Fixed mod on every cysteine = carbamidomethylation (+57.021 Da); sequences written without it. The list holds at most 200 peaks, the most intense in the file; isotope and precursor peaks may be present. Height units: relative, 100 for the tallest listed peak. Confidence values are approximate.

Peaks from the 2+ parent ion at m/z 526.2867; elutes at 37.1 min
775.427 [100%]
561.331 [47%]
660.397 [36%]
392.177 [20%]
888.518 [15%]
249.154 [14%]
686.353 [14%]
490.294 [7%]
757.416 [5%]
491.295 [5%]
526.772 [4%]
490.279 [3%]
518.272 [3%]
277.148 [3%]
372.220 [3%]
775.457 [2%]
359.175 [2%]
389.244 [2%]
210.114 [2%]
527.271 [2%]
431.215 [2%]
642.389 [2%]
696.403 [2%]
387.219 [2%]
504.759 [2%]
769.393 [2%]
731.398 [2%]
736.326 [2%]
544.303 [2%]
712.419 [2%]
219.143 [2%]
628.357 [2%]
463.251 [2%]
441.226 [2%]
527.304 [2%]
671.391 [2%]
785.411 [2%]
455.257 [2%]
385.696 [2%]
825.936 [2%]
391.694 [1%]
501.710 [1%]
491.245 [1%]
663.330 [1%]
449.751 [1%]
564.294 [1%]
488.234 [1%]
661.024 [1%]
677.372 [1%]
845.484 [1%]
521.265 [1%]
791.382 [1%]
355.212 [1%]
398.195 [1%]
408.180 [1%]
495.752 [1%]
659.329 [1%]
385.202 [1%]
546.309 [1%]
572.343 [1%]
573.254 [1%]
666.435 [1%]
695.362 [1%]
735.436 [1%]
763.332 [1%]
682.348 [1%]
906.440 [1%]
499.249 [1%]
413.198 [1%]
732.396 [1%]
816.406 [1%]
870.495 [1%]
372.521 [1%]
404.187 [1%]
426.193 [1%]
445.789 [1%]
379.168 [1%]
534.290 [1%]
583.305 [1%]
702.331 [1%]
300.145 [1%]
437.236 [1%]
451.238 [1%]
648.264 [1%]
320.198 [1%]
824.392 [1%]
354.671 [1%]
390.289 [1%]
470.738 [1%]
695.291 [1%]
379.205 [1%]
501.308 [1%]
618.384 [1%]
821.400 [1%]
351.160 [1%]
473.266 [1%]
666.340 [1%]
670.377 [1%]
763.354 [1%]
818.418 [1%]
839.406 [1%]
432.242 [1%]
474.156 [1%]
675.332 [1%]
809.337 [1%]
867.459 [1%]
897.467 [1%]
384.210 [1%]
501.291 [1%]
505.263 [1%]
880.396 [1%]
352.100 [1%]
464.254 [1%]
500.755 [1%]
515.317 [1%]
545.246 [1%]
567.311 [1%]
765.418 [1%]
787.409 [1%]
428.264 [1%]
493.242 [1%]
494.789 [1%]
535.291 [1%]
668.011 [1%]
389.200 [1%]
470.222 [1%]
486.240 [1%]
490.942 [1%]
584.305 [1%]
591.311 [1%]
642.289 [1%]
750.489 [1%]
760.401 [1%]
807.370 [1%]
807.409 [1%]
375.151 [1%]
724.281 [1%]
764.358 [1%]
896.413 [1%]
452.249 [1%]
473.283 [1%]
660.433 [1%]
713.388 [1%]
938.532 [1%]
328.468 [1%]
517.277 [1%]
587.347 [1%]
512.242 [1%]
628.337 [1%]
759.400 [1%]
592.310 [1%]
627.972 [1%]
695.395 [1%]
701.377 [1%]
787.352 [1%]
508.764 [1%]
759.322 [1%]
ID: YLDVATTLR
Match probability: 99%
Lower-ranked matches: none
Share of listed intensity explained: 58%
Backbone bonds with an ion: 5 of 8
Neutral mass: 1050.559 Da
Ions assigned:
* 775.427 = y7
* 561.331 = y5
* 660.397 = y6
* 392.177 = b3
* 249.154 = a2
* 490.294 = y4
* 757.416 = y7-H2O
* 277.148 = b2
* 372.220 = y3-NH3
* 389.244 = y3
* 642.389 = y6-H2O
* 387.219 = ATTL internal
* 544.303 = y5-NH3
* 463.251 = a4
* 491.245 = b4
* 663.330 = b6
* 870.495 = y8-H2O
* 379.205 = y7-H2O²⁺
* 473.266 = y4-NH3
* 464.254 = a4+i
* 517.277 = prec-H2O²⁺

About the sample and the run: Proteins were subjected to digestion with trypsin.